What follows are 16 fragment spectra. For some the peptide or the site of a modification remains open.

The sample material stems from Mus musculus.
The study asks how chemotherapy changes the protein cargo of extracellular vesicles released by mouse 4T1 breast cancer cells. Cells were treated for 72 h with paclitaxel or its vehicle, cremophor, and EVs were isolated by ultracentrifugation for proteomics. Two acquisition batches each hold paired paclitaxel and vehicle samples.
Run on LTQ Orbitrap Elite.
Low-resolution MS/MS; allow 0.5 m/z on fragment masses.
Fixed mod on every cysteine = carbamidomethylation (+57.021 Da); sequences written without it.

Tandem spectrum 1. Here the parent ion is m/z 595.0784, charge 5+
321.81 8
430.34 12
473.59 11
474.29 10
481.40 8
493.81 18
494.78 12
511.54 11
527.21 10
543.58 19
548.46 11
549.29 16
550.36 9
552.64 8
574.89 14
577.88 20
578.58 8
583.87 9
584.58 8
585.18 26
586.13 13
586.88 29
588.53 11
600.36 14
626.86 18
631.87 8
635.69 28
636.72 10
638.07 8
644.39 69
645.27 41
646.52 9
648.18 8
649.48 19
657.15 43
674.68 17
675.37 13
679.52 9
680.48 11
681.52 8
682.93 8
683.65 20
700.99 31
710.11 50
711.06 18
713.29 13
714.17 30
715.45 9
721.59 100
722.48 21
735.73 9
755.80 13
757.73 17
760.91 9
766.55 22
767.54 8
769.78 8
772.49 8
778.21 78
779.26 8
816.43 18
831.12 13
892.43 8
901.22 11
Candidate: no reliable match

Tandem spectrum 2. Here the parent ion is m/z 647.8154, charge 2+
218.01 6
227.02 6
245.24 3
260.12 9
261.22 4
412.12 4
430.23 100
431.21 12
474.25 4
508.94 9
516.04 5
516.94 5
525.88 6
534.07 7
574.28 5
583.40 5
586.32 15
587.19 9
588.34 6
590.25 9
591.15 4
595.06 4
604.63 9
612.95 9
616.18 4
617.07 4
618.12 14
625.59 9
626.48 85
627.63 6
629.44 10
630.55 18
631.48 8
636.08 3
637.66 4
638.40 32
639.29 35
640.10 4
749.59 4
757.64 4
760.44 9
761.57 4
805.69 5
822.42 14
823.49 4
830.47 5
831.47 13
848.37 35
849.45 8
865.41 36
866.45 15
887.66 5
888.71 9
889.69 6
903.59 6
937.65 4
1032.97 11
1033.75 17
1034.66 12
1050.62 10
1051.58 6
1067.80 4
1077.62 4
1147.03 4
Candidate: [Acetyl]-ASTKVEVDM[Oxidation]EK (0.85)
Identified fragments: 412.12 b4-H2O; 430.23 b4; 431.21 b4 13C; 639.29 parent-H2O^2; 848.37 y7-NH3; 849.45 y7-NH3 13C; 865.41 y7; 866.45 y7 13C; 1077.62 y9-NH3

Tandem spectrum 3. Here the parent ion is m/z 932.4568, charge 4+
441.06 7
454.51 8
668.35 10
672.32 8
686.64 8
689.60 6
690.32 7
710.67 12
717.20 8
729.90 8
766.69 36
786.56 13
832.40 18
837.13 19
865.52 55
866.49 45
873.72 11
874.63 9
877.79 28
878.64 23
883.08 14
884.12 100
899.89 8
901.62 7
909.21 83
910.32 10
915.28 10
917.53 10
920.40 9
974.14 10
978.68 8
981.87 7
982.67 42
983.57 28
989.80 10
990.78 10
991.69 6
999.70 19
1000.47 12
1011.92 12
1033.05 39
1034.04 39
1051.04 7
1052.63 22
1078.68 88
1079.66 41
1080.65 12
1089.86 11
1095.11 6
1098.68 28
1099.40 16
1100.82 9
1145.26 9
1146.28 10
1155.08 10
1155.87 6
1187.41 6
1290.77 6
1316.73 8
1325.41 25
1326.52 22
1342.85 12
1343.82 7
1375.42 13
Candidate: no peptide assigned

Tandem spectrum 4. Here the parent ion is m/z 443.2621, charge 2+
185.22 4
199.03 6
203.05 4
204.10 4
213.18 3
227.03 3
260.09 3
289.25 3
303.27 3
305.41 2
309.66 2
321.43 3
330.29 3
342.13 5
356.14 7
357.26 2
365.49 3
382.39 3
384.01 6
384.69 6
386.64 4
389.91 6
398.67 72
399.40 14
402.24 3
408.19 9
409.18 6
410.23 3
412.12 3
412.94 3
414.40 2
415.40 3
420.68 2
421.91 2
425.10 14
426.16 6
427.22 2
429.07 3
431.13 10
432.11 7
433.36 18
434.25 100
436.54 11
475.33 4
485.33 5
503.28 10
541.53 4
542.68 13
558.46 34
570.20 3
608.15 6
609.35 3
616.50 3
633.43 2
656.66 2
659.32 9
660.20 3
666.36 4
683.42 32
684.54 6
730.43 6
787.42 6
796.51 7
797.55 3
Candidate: [Acetyl]-ALAVEGKR (0.75); EPDIKKR (0.10)
The evidence is split between these peptides.
Identified fragments (best match): 227.03 b2; 303.27 y2; 434.25 parent-H2O^2; 659.32 y6; 660.20 y6 13C

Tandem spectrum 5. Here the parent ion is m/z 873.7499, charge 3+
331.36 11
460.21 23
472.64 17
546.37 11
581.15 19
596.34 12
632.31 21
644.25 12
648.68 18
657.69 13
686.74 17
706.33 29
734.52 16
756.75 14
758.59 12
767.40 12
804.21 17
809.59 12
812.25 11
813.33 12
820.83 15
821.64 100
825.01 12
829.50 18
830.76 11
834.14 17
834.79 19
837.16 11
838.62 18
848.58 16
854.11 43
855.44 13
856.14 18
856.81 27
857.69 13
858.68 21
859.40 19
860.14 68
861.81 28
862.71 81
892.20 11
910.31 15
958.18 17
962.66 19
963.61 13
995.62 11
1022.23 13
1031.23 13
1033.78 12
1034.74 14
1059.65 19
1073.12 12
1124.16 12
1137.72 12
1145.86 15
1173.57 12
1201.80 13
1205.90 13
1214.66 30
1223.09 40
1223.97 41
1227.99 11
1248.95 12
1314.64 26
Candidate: no peptide assigned

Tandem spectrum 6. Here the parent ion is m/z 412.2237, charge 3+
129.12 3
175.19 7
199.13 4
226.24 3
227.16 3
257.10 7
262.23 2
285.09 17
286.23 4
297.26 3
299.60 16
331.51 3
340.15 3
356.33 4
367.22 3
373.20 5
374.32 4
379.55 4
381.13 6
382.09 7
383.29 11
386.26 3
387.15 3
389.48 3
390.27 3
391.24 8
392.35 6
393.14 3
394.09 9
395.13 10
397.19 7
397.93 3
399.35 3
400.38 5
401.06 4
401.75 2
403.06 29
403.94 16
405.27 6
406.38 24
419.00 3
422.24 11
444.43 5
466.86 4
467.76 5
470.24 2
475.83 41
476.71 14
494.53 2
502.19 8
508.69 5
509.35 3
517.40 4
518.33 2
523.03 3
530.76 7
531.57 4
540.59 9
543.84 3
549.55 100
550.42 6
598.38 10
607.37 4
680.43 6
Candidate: no peptide assigned

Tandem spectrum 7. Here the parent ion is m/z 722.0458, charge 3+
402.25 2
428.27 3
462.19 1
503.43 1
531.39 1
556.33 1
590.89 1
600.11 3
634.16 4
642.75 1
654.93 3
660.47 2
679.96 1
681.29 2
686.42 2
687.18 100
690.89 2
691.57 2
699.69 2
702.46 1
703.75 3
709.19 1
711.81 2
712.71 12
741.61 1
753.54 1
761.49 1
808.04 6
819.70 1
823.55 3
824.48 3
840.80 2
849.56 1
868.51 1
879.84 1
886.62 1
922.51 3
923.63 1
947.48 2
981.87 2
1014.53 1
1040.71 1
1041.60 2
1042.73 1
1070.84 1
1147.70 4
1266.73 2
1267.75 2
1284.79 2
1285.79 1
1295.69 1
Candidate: no peptide assigned

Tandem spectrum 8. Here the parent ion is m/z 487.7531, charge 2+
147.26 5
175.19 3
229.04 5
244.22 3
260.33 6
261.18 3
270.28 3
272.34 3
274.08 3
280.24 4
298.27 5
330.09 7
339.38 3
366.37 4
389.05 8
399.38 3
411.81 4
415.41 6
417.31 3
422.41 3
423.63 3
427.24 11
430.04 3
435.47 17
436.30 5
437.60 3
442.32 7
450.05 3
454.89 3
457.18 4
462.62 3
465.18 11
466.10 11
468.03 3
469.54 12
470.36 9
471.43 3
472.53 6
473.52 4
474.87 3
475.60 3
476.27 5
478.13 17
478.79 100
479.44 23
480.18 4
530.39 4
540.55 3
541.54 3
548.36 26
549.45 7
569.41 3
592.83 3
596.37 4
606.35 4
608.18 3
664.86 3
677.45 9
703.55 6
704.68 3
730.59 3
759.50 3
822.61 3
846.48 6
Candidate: [Acetyl]-KYTLT[Phospho]VK (0.70); K[Acetyl]YTLT[Phospho]VK (0.10)
These differ only in where the modification sits.
Identified fragments (best match): 147.26 y1; 417.31 b3-H2O; 427.24 y3; 435.47 b3; 436.30 b3 13C; 442.32 y4-H3PO4; 478.79 parent-H2O^2; 530.39 b4-H2O; 548.36 b4; 549.45 b4 13C; 730.59 b6-H3PO4

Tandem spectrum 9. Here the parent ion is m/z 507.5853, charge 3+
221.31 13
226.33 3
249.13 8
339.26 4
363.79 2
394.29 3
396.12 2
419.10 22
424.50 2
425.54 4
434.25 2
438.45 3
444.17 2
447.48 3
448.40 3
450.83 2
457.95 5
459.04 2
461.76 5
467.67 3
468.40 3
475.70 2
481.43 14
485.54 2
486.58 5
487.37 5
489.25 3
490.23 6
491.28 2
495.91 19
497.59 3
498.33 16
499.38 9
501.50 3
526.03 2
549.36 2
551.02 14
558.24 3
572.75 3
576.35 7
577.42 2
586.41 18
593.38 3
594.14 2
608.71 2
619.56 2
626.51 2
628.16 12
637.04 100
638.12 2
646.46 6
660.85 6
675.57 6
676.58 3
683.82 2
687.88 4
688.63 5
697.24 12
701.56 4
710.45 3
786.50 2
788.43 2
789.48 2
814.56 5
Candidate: unidentified

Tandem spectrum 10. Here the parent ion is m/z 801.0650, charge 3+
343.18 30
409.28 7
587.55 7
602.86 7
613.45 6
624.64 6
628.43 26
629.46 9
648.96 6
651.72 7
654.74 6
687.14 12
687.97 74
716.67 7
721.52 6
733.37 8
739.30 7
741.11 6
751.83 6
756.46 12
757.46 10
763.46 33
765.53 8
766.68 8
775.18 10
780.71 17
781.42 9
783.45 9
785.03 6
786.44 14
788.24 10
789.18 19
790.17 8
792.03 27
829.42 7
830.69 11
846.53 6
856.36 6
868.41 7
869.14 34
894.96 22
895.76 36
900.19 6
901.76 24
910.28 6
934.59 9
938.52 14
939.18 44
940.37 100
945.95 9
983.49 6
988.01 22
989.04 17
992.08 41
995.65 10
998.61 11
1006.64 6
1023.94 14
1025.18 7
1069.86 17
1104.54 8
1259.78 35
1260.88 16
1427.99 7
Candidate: no peptide assigned

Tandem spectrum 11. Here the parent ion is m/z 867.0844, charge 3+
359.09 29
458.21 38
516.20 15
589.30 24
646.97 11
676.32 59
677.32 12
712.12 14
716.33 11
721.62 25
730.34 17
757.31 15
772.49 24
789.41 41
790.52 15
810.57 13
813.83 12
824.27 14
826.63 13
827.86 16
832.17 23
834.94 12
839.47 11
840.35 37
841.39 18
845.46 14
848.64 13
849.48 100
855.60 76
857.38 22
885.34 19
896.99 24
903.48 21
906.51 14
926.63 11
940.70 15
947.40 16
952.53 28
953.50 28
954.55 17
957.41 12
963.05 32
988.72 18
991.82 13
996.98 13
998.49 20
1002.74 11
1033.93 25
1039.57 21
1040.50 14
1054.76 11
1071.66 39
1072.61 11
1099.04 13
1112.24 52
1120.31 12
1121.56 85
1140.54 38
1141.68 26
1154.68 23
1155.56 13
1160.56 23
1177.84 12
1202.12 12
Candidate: unidentified

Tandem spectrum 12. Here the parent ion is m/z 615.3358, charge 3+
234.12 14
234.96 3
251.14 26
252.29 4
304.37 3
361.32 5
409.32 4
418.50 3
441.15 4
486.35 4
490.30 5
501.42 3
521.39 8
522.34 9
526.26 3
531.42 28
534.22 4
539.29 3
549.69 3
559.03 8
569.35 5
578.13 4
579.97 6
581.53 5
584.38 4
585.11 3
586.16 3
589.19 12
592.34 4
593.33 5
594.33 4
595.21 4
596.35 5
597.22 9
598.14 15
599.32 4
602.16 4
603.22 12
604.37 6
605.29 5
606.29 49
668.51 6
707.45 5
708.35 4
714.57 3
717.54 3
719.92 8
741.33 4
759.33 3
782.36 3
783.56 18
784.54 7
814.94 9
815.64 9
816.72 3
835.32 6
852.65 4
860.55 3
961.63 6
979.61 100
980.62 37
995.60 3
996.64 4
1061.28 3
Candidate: unassigned

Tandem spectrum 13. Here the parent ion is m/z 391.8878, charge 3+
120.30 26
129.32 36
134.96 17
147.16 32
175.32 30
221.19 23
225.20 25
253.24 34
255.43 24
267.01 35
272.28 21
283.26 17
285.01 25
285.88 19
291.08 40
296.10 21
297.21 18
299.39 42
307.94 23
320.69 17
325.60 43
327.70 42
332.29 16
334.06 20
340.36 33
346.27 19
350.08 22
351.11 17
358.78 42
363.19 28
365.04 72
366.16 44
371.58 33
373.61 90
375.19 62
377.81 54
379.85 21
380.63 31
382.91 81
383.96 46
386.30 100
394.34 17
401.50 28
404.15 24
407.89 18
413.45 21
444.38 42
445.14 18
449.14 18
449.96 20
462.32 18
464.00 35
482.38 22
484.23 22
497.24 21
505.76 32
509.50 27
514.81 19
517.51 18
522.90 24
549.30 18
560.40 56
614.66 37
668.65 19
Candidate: not identified

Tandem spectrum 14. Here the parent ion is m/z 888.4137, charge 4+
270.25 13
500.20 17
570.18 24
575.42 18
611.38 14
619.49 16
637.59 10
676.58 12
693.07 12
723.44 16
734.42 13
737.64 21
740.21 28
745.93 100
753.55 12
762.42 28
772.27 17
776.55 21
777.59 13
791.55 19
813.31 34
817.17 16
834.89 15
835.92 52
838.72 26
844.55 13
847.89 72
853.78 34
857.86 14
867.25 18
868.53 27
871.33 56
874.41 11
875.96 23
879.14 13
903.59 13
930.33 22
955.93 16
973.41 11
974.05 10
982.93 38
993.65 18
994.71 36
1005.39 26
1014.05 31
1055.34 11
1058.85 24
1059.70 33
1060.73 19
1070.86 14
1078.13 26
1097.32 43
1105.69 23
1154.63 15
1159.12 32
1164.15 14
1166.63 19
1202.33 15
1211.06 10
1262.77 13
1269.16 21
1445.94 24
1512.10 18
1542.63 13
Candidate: none found

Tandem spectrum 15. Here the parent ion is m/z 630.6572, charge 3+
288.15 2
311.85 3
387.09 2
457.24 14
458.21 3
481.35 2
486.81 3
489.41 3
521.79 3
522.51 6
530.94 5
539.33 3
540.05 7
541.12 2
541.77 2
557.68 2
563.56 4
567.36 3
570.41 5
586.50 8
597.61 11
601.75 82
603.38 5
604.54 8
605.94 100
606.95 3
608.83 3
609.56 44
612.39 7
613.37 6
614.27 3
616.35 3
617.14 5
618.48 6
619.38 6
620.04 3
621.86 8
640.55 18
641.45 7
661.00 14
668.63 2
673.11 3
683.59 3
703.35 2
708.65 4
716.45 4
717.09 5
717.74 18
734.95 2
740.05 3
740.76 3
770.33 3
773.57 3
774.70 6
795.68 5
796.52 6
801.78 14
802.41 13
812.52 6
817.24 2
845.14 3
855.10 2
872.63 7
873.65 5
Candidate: no peptide assigned

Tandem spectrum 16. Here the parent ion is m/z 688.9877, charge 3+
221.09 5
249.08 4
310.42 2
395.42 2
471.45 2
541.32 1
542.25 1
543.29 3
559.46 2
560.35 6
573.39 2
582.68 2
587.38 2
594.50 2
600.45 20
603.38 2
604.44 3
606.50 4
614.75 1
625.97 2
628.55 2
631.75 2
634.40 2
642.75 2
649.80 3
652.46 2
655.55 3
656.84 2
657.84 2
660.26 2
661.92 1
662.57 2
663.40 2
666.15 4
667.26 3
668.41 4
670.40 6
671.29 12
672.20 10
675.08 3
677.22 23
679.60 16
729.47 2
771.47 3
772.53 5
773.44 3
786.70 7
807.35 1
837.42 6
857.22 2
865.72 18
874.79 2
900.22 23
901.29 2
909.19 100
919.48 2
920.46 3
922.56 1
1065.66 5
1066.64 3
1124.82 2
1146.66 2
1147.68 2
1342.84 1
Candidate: TFSGTNDPCALCSLHSIGK (0.99)
Identified fragments: 221.09 a2; 249.08 b2; 543.29 y10^2; 600.45 y17-H2O^3; 606.50 y17^3; 655.55 y18^3; 786.70 y14^2; 865.72 y16^2; 874.79 b16^2; 900.22 y17-H2O^2 or y17-NH3^2; 909.19 y17^2